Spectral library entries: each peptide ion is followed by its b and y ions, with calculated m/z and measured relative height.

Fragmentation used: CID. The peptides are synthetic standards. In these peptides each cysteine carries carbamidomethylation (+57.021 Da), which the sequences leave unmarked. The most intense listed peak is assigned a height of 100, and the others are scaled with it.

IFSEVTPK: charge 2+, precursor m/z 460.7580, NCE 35
147.113 | 0.3 <y1>
244.166 | 2.6 <y2>
261.160 | 32.9 <b2>
330.682 | 0.4 <y6 2+>
345.213 | 5.7 <y3>
348.192 | 2.3 <b3>
404.216 | 1.3 <y7 2+>
444.282 | 3.3 <y4>
477.234 | 0.9 <b4>
573.324 | 3.5 <y5>
576.303 | 2.6 <b5>
660.356 | 100.0 <y6>
677.350 | 1.4 <b6>
774.403 | 0.2 <b7>
807.425 | 9.4 <y7>

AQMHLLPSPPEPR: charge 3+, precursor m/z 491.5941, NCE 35
175.119 | 1.0 <y1>
200.103 | 2.3 <b2>
201.111 | 0.4 <y3 2+>
234.605 | 0.2 <b4 2+>
249.637 | 1.7 <y4 2+>
272.172 | 24.4 <y2>
291.147 | 0.3 <b5 2+>
298.164 | 100.0 <y5 2+>
331.143 | 1.1 <b3>
341.680 | 0.6 <y6 2+>
347.689 | 9.8 <b6 2+>
390.206 | 52.9 <y7 2+>
396.215 | 8.7 <b7 2+>
401.214 | 1.8 <y3>
439.731 | 44.0 <b8 2+>
446.748 | 2.4 <y8 2+>
468.202 | 1.8 <b4>
498.267 | 37.7 <y4>
571.819 | 0.4 <y10 2+>
581.286 | 2.6 <b5>
595.320 | 31.7 <y5>
601.305 | 6.5 <b11 2+>
637.340 | 6.0 <y11 2+>
649.832 | 0.5 <b12 2+>
682.352 | 5.0 <y6>
694.370 | 45.4 <b6>
701.369 | 0.5 <y12 2+>
779.405 | 9.3 <y7>
791.423 | 0.7 <b7>
878.455 | 29.6 <b8>
975.508 | 0.1 <b9>

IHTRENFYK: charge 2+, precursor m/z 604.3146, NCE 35
251.150 | 35.0 <b2>
286.147 | 0.5 <y4 2+>
310.176 | 25.2 <y2>
319.174 | 0.7 <b5 2+>
352.198 | 4.8 <b3>
376.196 | 6.1 <b6 2+>
449.730 | 60.3 <b7 2+>
457.245 | 15.4 <y3>
479.243 | 5.9 <y7 2+>
508.299 | 31.8 <b4>
531.262 | 90.9 <b8 2+>
547.773 | 81.3 <y8 2+>
571.287 | 63.0 <y4>
637.342 | 21.7 <b5>
700.330 | 8.6 <y5>
751.385 | 25.2 <b6>
856.431 | 11.0 <y6>
898.453 | 74.0 <b7>
957.479 | 68.1 <y7>
1061.516 | 100.0 <b8>
1094.538 | 1.8 <y8>

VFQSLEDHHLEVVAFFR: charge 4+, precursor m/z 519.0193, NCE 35
175.119 | 1.2 <y1>
235.132 | 7.4 <y3 2+>
247.144 | 6.3 <b2>
270.650 | 8.2 <y4 2+>
320.184 | 5.0 <y5 2+>
322.187 | 18.0 <y2>
365.174 | 0.3 <b9 3+>
369.719 | 2.1 <y6 2+>
373.210 | 1.3 <y9 3+>
375.203 | 1.9 <b3>
402.868 | 0.9 <b10 3+>
418.896 | 1.2 <y10 3+>
434.240 | 1.1 <y7 2+>
445.882 | 5.8 <b11 3+>
457.239 | 1.3 <y11 3+>
462.235 | 4.9 <b4>
469.256 | 36.8 <y3>
478.905 | 15.1 <b12 3+>
500.253 | 13.7 <y12 3+>
535.607 | 1.0 <b14 3+>
537.947 | 1.3 <y13 3+>
540.293 | 42.8 <y4>
547.257 | 1.0 <b9 2+>
559.311 | 0.8 <y9 2+>
566.958 | 7.1 <y14 3+>
575.319 | 0.9 <b5>
584.630 | 1.1 <b15 3+>
603.799 | 17.8 <b10 2+>
627.841 | 1.9 <y10 2+>
633.653 | 0.5 <b16 3+>
639.361 | 7.0 <y5>
668.320 | 19.4 <b11 2+>
685.354 | 3.4 <y11 2+>
704.361 | 3.5 <b6>
717.854 | 100.0 <b12 2+>
738.430 | 1.9 <y6>
749.875 | 2.1 <y12 2+>
767.388 | 55.0 <b13 2+>
802.907 | 26.2 <b14 2+>
819.388 | 0.9 <b7>
867.472 | 0.4 <y7>
980.556 | 0.1 <y8>
1093.506 | 0.1 <b9>
1206.590 | 0.1 <b10>

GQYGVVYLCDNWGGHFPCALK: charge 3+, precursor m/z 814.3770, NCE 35
246.136 | 0.4 <y4 2+>
260.197 | 0.2 <y2>
331.234 | 0.8 <y3>
349.151 | 4.8 <b3>
368.197 | 0.2 <y6 2+>
406.172 | 1.4 <b4>
436.726 | 1.3 <y7 2+>
465.237 | 0.7 <y8 2+>
491.265 | 1.8 <y4>
493.747 | 2.2 <y9 2+>
505.241 | 9.3 <b5>
586.787 | 2.3 <y10 2+>
588.317 | 3.8 <y5>
604.309 | 10.7 <b6>
643.809 | 4.6 <y11 2+>
701.322 | 8.1 <y12 2+>
735.386 | 2.6 <y6>
767.372 | 7.3 <b7>
781.337 | 32.6 <y13 2+>
837.879 | 25.4 <y14 2+>
853.873 | 3.1 <b15 2+>
872.445 | 1.9 <y7>
880.456 | 6.3 <b8>
919.411 | 75.2 <y15 2+>
927.407 | 2.9 <b16 2+>
929.466 | 2.0 <y8>
968.945 | 100.0 <y16 2+>
975.933 | 0.6 <b17 2+>
986.488 | 2.7 <y9>
1018.479 | 15.1 <y17 2+>
1040.487 | 4.7 <b9>
1046.990 | 58.7 <y18 2+>
1091.467 | 3.1 <b19 2+>
1128.522 | 75.1 <y19 2+>
1148.009 | 2.8 <b20 2+>
1155.514 | 3.0 <b10>
1172.567 | 0.7 <y10>
1192.551 | 0.2 <y20 2+>
1269.557 | 0.7 <b11>
1286.610 | 1.3 <y11>
1401.637 | 0.9 <y12>
1512.658 | 0.4 <b13>
1561.667 | 0.2 <y13>
1706.738 | 0.1 <b15>

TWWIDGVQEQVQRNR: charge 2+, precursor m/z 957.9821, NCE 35
288.134 | 1.2 <b2>
289.162 | 0.1 <y2>
445.263 | 1.0 <y3>
465.249 | 1.1 <y7 2+>
474.214 | 1.7 <b3>
529.279 | 1.2 <y8 2+>
573.322 | 2.3 <y4>
578.813 | 1.0 <y9 2+>
587.298 | 1.3 <b4>
607.323 | 100.0 <y10 2+>
672.390 | 1.8 <y5>
702.325 | 1.3 <b5>
721.379 | 2.3 <y12 2+>
759.346 | 2.5 <b6>
800.449 | 11.9 <y6>
813.905 | 2.6 <b13 2+>
814.419 | 5.3 <y13 2+>
858.414 | 4.6 <b7>
870.926 | 5.3 <b14 2+>
907.458 | 3.4 <y14 2+>
929.491 | 17.4 <y7>
986.473 | 1.2 <b8>
1057.550 | 4.2 <y8>
1156.618 | 2.5 <y9>
1213.640 | 3.6 <y10>
1243.574 | 0.7 <b10>
1328.667 | 1.7 <y11>
1342.643 | 1.7 <b11>
1441.751 | 1.2 <y12>
1470.701 | 0.2 <b12>
1626.802 | 0.9 <b13>
1627.830 | 0.6 <y13>
1740.845 | 2.4 <b14>

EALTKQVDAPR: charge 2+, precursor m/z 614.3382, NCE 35
175.119 | 2.8 <y1>
201.087 | 3.3 <b2>
272.160 | 9.2 <b5 2+>
272.172 | 9.2 <y2>
279.156 | 0.2 <y5 2+>
314.171 | 2.3 <b3>
336.190 | 0.1 <b6 2+>
343.185 | 100.0 <y6 2+>
343.209 | 100.0 <y3>
407.233 | 7.1 <y7 2+>
415.219 | 7.8 <b4>
443.237 | 0.3 <b8 2+>
457.756 | 35.5 <y8 2+>
458.236 | 35.5 <y4>
514.298 | 30.0 <y9 2+>
527.282 | 0.7 <b10 2+>
543.314 | 3.3 <b5>
549.817 | 29.8 <y10 2+>
557.304 | 28.3 <y5>
671.372 | 8.2 <b6>
685.363 | 71.1 <y6>
770.441 | 5.8 <b7>
813.458 | 31.2 <y7>
885.468 | 70.1 <b8>
914.505 | 25.8 <y8>
956.505 | 5.2 <b9>
1027.589 | 2.4 <y9>
1053.557 | 2.3 <b10>
1098.627 | 0.6 <y10>

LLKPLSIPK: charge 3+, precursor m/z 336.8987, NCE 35
122.586 | 0.7 <y2 2+>
147.113 | 3.1 <y1>
178.139 | 2.5 <b3 2+>
179.128 | 1.6 <y3 2+>
222.644 | 2.6 <y4 2+>
227.175 | 17.1 <b2>
244.166 | 37.6 <y2>
279.186 | 1.0 <y5 2+>
283.207 | 10.3 <b5 2+>
326.723 | 5.6 <b6 2+>
327.713 | 14.7 <y6 2+>
355.270 | 12.5 <b3>
357.250 | 8.8 <y3>
383.265 | 18.2 <b7 2+>
391.760 | 67.0 <y7 2+>
431.792 | 0.9 <b8 2+>
444.282 | 26.7 <y4>
448.302 | 100.0 <y8 2+>
452.323 | 0.9 <b4>
557.366 | 0.9 <y5>
565.407 | 2.4 <b5>
652.439 | 10.8 <b6>
654.419 | 18.0 <y6>
765.523 | 0.3 <b7>

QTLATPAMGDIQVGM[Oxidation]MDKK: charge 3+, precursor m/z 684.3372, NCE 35
230.114 | 1.0 <b2>
261.141 | 1.4 <y4 2+>
275.208 | 3.8 <y2>
334.659 | 1.5 <y5 2+>
343.198 | 2.2 <b3>
363.170 | 0.7 <y6 2+>
390.235 | 3.4 <y3>
412.704 | 1.7 <y7 2+>
414.235 | 1.9 <b4>
476.733 | 1.9 <y8 2+>
515.282 | 2.0 <b5>
521.275 | 5.9 <y4>
533.275 | 9.0 <y9 2+>
619.299 | 9.5 <y11 2+>
668.311 | 3.5 <y5>
683.372 | 0.9 <b7>
684.820 | 0.3 <y12 2+>
720.338 | 1.5 <y13 2+>
725.332 | 7.3 <y6>
768.865 | 100.0 <y14 2+>
814.413 | 2.0 <b8>
819.388 | 35.1 <y15 2+>
824.400 | 4.4 <y7>
854.907 | 20.9 <y16 2+>
871.434 | 2.7 <b9>
911.449 | 32.9 <y17 2+>
952.459 | 11.9 <y8>
952.949 | 11.9 <b18 2+>
961.973 | 5.6 <y18 2+>
986.461 | 1.2 <b10>
1065.543 | 1.3 <y9>
1099.545 | 3.2 <b11>
1180.570 | 0.1 <y10>
1227.604 | 0.1 <b12>
1326.672 | 0.1 <b13>
1368.632 | 0.1 <y12>
1383.694 | 0.1 <b14>

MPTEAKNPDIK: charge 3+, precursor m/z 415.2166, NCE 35
147.113 | 1.8 <y1>
188.116 | 0.1 <y3 2+>
229.101 | 2.0 <b2>
236.642 | 0.4 <y4 2+>
260.197 | 36.0 <y2>
293.663 | 1.5 <y5 2+>
329.665 | 0.7 <b6 2+>
330.148 | 1.3 <b3>
357.711 | 1.7 <y6 2+>
375.224 | 0.2 <y3>
386.687 | 4.7 <b7 2+>
393.229 | 12.3 <y7 2+>
435.213 | 0.1 <b8 2+>
457.751 | 0.8 <y8 2+>
459.191 | 4.9 <b4>
472.277 | 2.4 <y4>
492.726 | 41.0 <b9 2+>
508.275 | 7.1 <y9 2+>
530.228 | 1.6 <b5>
549.268 | 2.5 <b10 2+>
556.801 | 100.0 <y10 2+>
586.320 | 3.6 <y5>
658.323 | 2.1 <b6>
714.414 | 0.2 <y6>
772.366 | 0.6 <b7>
785.452 | 0.5 <y7>
914.494 | 0.1 <y8>

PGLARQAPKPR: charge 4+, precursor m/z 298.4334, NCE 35
136.589 | 2.0 <y2 2+>
155.081 | 1.0 <b2>
166.445 | 0.3 <y4 3+>
175.119 | 2.7 <y1>
200.637 | 0.3 <y3 2+>
232.810 | 0.1 <y6 3+>
248.156 | 1.8 <b5 2+>
249.163 | 2.8 <y4 2+>
268.166 | 1.0 <b3>
272.172 | 29.3 <y2>
284.682 | 1.8 <y5 2+>
284.844 | 1.2 <y7 3+>
307.187 | 1.0 <b9 3+>
308.523 | 1.4 <y8 3+>
312.185 | 2.3 <b6 2+>
339.203 | 5.3 <b4>
339.538 | 5.3 <b10 3+>
346.217 | 9.5 <y9 3+>
347.703 | 14.0 <b7 2+>
348.711 | 4.9 <y6 2+>
365.224 | 100.0 <y10 3+>
396.230 | 4.7 <b8 2+>
400.267 | 1.0 <y3>
460.277 | 0.6 <b9 2+>
462.280 | 3.8 <y8 2+>
495.304 | 0.3 <b5>
497.319 | 3.4 <y4>
518.822 | 0.1 <y9 2+>
568.357 | 0.1 <y5>
623.362 | 0.1 <b6>
694.399 | 0.2 <b7>
696.415 | 0.1 <y6>

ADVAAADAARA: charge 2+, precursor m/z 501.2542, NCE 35
187.071 | 1.4 <b2>
246.156 | 7.1 <y2>
252.132 | 0.1 <y5 2+>
286.140 | 10.0 <b3>
317.193 | 7.7 <y3>
323.169 | 0.2 <y7 2+>
357.177 | 11.2 <b4>
358.688 | 1.9 <y8 2+>
388.230 | 9.7 <y4>
408.222 | 10.2 <y9 2+>
428.214 | 21.5 <b5>
456.730 | 100.0 <b10 2+>
465.736 | 0.9 <y10 2+>
499.251 | 0.1 <b6>
503.257 | 0.5 <y5>
574.294 | 29.1 <y6>
614.278 | 5.4 <b7>
645.331 | 24.6 <y7>
685.315 | 5.9 <b8>
716.369 | 19.6 <y8>
756.352 | 8.2 <b9>
815.437 | 2.3 <y9>
912.453 | 0.5 <b10>
930.464 | 0.1 <y10>